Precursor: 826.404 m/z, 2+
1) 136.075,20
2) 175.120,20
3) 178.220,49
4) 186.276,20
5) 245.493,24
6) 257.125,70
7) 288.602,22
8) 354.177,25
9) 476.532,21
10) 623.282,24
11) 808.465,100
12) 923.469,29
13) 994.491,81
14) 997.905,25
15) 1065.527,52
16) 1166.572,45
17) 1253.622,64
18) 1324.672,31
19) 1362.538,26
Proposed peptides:
#1 AANAASTAASSAAQNAFK [probable, 90%]
Mods: none
Intensity explained: 50%
Cleavages seen: 7 of 17
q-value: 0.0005
Protein: Secretory carrier-associated membrane protein 1 (SCAMP1, O15126)
Protein's organism: Homo sapiens
Neutral mass: 1650.793 Da
Order not shown by the fragments: A1-N3, S10-K18
Peak labels: 923.469 y(9); 994.491 y(10); 1065.527 y(11); 1166.572 y(12); 1253.622 y(13); 1324.672 y(14); 257.125 b(3)

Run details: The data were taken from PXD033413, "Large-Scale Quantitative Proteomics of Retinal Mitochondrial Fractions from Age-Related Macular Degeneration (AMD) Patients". The sample analysed here came from Homo sapiens. The digesting enzyme was trypsin. Spectrometer: Orbitrap Fusion Lumos.